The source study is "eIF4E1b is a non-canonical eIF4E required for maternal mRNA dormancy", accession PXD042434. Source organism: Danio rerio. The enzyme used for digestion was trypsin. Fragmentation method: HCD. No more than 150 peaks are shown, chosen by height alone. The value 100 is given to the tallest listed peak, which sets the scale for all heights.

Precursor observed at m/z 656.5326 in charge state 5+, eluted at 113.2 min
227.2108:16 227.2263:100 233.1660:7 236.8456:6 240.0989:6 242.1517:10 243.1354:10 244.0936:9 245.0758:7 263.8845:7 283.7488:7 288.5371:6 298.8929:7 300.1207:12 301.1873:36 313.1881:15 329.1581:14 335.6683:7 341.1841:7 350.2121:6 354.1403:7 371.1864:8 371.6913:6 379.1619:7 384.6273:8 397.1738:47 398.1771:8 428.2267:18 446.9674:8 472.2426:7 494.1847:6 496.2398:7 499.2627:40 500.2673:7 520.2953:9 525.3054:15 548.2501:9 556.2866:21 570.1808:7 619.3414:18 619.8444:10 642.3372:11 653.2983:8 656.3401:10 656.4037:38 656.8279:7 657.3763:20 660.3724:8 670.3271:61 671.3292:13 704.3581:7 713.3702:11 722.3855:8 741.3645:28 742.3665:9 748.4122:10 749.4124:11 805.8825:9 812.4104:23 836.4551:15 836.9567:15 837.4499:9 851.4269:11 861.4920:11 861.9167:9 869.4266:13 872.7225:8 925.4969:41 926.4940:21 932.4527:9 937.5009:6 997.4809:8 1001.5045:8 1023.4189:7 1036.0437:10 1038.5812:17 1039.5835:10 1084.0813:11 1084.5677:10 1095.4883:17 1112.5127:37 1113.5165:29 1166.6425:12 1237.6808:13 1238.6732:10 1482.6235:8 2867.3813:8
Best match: RGDVAGNAQQDPPSDVSSFIAQIIM(+15.99)LNHPGK
Certainty: 99%
Modifications: oxidation on M25; Formula: C140H224N42O47S; Monoisotopic mass: 3277.6150 Da; Mass error: +3.5 ppm; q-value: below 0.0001; Protein: Elongation factor 1-alpha (eef1a1l3, Q7ZWA1); Location: 347-377; Species: Danio rerio; Observed mass: 3277.627 Da; Order not fixed by the main ion series: R1-D3, P12-V16, F19-I20, M25-H28, P29-K31
Assignments: {"242.1517": "internal QI", "244.0936": "internal QD", "300.1207": "internal PSD", "301.1873": "y3", "313.1881": "internal IAQ", "329.1581": "b3", "335.6683": "b7 2+", "371.1864": "b8 2+", "371.6913": "b8 2+ M+1", "397.1738": "internal DPPS", "398.1771": "internal DPPS M+1", "428.2267": "b4", "496.2398": "internal PPSDV", "499.2627": "b5", "500.2673": "b5 M+1", "548.2501": "b11-NH3 2+", "556.2866": "b6", "619.3414": "y11 2+", "619.8444": "y11 2+ M+1", "642.3372": "a7", "653.2983": "b7-NH3", "670.3271": "b7", "671.3292": "b7 M+1", "713.3702": "a8", "741.3645": "b8", "742.3665": "b8 M+1", "748.4122": "y7-CH4SO", "749.4124": "y13 2+", "812.4104": "y7", "836.4551": "y15 2+", "836.9567": "y15 2+ M+1", "861.4920": "y8-CH4SO", "869.4266": "b9", "925.4969": "y8", "926.4940": "y8 M+1", "997.4809": "b10", "1038.5812": "y9", "1039.5835": "y9 M+1", "1095.4883": "b11-NH3", "1112.5127": "b11", "1113.5165": "b11 M+1", "1166.6425": "y10", "1237.6808": "y11"}